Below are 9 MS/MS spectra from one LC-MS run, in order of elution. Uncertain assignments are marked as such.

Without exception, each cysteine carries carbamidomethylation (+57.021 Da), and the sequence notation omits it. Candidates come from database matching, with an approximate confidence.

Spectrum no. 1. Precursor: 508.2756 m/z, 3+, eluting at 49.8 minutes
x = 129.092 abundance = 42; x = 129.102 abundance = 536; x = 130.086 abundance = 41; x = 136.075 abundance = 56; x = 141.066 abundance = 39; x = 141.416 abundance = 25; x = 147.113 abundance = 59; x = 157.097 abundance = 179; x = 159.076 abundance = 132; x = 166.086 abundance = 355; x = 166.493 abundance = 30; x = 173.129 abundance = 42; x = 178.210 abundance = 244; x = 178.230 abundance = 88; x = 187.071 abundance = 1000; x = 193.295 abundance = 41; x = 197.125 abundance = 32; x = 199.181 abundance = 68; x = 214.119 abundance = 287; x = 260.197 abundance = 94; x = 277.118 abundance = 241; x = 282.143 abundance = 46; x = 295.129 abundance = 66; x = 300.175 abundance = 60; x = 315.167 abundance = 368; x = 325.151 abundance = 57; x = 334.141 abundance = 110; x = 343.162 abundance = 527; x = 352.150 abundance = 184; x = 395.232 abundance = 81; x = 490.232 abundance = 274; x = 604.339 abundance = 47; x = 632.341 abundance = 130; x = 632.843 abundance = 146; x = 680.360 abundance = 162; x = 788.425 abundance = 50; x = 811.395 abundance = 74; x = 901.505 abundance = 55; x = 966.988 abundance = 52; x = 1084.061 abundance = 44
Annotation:
147.113: y1 +K
260.197: y2 +L
680.360: y5 +YQE
811.395: y6 +M
632.341: y9²⁺ +PK[+114.0429]L
300.175: b4²⁺
129.102: y1-H2O
130.086: y1-NH3
136.075: imm Y
632.843: y9²⁺ isotope
Proposed peptide: MKPK[+114.0429]LMYQELK (good, 90%)
Protein's organism: Homo sapiens
Neutral mass: 1521.805 Da

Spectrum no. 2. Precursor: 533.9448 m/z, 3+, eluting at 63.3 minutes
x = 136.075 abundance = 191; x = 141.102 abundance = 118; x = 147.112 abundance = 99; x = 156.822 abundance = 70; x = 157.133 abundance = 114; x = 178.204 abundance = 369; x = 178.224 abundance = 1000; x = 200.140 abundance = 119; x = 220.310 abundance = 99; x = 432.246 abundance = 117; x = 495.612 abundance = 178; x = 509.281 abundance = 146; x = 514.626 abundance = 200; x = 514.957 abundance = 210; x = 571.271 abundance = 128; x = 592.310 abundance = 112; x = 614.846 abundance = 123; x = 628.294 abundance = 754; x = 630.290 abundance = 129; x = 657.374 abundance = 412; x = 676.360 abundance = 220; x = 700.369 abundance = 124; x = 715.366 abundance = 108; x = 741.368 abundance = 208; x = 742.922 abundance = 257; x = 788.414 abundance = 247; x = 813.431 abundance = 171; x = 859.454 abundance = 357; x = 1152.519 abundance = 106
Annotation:
147.112: y1 +K
571.271: y5
628.294: y6 +G
741.368: y7 +I
657.374: b5
788.414: b6 +M
859.454: b7 +A
136.075: imm Y
Proposed peptide: K[+114.0429]FLPGMAIGYSSSK (good, 90%)
Protein's organism: Homo sapiens
Neutral mass: 1598.813 Da

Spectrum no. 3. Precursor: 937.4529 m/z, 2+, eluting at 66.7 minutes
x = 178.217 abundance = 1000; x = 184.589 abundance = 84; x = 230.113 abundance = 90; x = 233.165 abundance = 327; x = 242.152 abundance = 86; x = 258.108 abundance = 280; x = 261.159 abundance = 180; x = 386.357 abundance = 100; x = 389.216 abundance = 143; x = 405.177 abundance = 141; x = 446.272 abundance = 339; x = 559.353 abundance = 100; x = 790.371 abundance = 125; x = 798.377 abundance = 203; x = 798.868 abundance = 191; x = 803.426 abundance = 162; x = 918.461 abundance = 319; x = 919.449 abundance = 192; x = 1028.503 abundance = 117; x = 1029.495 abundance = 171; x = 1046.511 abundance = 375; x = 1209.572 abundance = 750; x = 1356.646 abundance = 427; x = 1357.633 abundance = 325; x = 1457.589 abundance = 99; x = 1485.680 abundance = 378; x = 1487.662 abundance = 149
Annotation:
446.272: y3 +GK[+114.0429]K
559.353: y4 +L
803.426: y6 +DE
918.461: y7 +D
1046.511: y8 +Q
1209.572: y9 +Y
1356.646: y10 +F
261.159: b2 +FL
389.216: b3 +Q
1028.503: y8-H2O
1029.495: y8-NH3
798.377: y12-H2O²⁺
798.868: y12-NH3²⁺
233.165: a2
230.113: QE-CO internal
242.152: LQ internal
258.108: QE internal
405.177: QEF internal
Proposed peptide: FLQEFYQDDELGK[+114.0429]K (firm, 99%)
Protein's organism: Homo sapiens
Neutral mass: 1872.891 Da

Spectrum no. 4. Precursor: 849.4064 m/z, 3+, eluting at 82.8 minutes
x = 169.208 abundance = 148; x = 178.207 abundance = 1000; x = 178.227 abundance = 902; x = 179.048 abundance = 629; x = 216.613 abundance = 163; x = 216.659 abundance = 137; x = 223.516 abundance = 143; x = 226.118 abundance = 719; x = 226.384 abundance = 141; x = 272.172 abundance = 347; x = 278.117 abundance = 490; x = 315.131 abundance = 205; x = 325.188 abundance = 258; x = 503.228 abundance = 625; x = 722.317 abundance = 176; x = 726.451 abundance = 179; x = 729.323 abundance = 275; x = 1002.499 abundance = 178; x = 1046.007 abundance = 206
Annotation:
179.048: y1 +C
278.117: y2 +V
503.228: y4 +PQ
729.323: y6 +PE
315.131: b3 +QDA
325.188: PQV internal
Proposed peptide: QDAFLLSK[+114.0429]GLQVGGCEPEPQVC (tentative, 60%)
Neutral mass: 2545.197 Da

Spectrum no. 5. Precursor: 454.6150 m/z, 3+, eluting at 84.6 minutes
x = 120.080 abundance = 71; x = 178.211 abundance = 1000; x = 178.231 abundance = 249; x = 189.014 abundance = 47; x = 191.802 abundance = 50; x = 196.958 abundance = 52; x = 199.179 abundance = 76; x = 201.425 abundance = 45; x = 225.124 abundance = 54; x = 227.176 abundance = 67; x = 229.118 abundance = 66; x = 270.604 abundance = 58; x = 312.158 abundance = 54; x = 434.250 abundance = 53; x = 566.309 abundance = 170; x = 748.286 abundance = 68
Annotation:
566.309: y4
227.176: b2 +LL
199.179: a2
120.080: imm F
Proposed peptide: LLLTK[+114.0429]IPFFR (tentative, 60%)
Neutral mass: 1360.823 Da

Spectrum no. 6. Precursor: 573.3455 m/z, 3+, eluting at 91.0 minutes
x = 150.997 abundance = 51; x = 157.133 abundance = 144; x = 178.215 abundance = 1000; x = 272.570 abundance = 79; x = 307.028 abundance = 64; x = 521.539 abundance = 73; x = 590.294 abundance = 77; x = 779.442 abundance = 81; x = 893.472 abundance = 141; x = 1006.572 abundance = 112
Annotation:
779.442: y5
893.472: y6 +N
1006.572: y7 +L
157.133: a2
Proposed peptide: ALSLLTLLNVYQK[+114.0429]K (tentative, 55%)
Neutral mass: 1717.015 Da

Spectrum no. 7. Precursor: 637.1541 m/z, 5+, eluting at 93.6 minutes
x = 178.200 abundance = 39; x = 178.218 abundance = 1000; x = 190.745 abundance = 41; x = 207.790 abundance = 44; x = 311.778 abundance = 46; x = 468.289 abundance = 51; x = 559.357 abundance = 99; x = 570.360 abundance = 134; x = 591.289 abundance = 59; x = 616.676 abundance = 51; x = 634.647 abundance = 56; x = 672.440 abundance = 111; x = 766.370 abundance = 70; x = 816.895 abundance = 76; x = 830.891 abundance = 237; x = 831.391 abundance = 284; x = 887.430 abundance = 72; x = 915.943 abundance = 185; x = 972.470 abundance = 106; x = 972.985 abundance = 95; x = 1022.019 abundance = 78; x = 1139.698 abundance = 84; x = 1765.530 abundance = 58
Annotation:
559.357: y4
672.440: y5 +I
570.360: y10²⁺
591.289: b5
766.370: b13²⁺
830.891: b14²⁺ +E
887.430: b15²⁺ +L
915.943: b16²⁺ +G
1022.019: b18²⁺ +LV
831.391: b14²⁺ isotope
Proposed peptide: RAFSEADMERPLQELGLVPSAVLIVAK[+114.0429]K (good, 90%)
Protein's organism: Homo sapiens
Neutral mass: 3180.734 Da

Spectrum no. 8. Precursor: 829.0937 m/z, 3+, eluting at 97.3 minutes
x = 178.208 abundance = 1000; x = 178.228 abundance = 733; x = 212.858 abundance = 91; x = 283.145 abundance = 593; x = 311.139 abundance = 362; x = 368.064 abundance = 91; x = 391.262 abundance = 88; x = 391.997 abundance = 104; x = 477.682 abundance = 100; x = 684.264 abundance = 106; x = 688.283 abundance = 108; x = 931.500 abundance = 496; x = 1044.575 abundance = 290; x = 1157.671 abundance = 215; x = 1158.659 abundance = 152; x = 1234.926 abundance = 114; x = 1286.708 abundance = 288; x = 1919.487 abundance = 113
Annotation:
931.500: y8
1044.575: y9 +I
1157.671: y10 +I
1286.708: y11 +E
311.139: b2 +FY
283.145: a2
Proposed peptide: FYFVGDEDLLEIIGNSK[+114.0429]NVAK (fair, 80%); alternatively FYFVGDEDLLEIIGNSKNVAK[+114.0429] (speculative, 10%)
The site of the modification is ambiguous.
Protein's organism: Homo sapiens
Neutral mass: 2484.259 Da

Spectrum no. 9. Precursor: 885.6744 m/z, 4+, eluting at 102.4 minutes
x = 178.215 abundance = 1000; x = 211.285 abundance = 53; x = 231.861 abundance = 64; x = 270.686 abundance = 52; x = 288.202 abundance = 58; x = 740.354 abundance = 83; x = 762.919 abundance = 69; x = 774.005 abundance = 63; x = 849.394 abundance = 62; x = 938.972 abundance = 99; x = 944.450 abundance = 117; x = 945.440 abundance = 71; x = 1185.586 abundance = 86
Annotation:
288.202: y2 +LR
740.354: y6
944.450: y8 +GF
1185.586: y10 +LQ
Proposed peptide: TFEK[+114.0429]CIIEAVSSACQSQTSILQGFSYSDLR (tentative, 60%)
Neutral mass: 3538.668 Da

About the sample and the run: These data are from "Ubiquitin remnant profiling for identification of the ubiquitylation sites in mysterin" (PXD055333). Origin (species): Homo sapiens. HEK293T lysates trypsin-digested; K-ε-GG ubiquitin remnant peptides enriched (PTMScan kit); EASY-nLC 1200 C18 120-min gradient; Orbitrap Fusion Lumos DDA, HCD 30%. Sample details: strain: HEK293T; material: cells; genotype: mysterin wild type overexpression; extract: K-ε-GG ubiquitin remnant peptide enrichment. Protease used: trypsin. Instrument used: Orbitrap Fusion Lumos. Fragmentation used: HCD.